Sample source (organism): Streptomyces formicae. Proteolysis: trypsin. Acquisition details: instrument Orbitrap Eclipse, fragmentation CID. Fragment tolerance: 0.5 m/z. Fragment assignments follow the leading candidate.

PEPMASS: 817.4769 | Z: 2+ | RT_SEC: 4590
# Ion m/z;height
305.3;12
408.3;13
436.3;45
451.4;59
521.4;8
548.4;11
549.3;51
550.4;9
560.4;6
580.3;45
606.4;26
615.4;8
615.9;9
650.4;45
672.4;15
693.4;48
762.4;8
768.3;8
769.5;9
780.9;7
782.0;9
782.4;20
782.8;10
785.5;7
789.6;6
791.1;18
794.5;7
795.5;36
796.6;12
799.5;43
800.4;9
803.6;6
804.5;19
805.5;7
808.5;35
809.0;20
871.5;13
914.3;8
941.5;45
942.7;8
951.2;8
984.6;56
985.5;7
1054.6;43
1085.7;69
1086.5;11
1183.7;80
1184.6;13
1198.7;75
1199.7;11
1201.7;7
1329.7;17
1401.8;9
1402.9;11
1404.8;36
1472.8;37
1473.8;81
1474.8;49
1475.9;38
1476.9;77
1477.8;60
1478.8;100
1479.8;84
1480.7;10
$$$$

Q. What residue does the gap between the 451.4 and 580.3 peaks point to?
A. The difference is 128.9, which corresponds to glutamate (E), residue mass 129.0.

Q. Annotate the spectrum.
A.
| m/z | ion |
|---|---|
| 451.4 | y1 |
| 580.3 | y2 |
| 693.4 | y3 |
| 984.6 | y5 |
| 1085.7 | y6 |
| 1198.7 | y7 |
| 436.3 | b1 |
| 549.3 | b2 |
| 650.4 | b3 |
| 941.5 | b5 |
| 1054.6 | b6 |
| 1183.7 | b7 |
| 803.6 | y4-H2O |
| 804.5 | y4-NH3 |
| 795.5 | b4-H2O |
| 408.3 | a1 |
| 521.4 | a2 |
| 785.5 | a4 |
| 808.5 | parent-H2O++ |
| 550.4 | b2 M+1 |
| 796.6 | b4-H2O M+1 |
| 805.5 | y4-NH3 M+1 |
| 942.7 | b5 M+1 |
| 985.5 | y5 M+1 |
| 1086.5 | y6 M+1 |
| 1184.6 | b7 M+1 |
| 1199.7 | y7 M+1 |

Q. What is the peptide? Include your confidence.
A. (+304.21)-MLTYQLEK(+304.21)
P(correct): 99%
Close rivals: -

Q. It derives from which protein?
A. Transcriptional regulator, MarR family (KY5_5522c, A0A291QFG2), residues 27 to 34.

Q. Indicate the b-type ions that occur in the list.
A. b1, b2, b3, b5, b6 and b7.

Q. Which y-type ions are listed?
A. y1, y2, y3, y5, y6 and y7.

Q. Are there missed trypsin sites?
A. None were missed.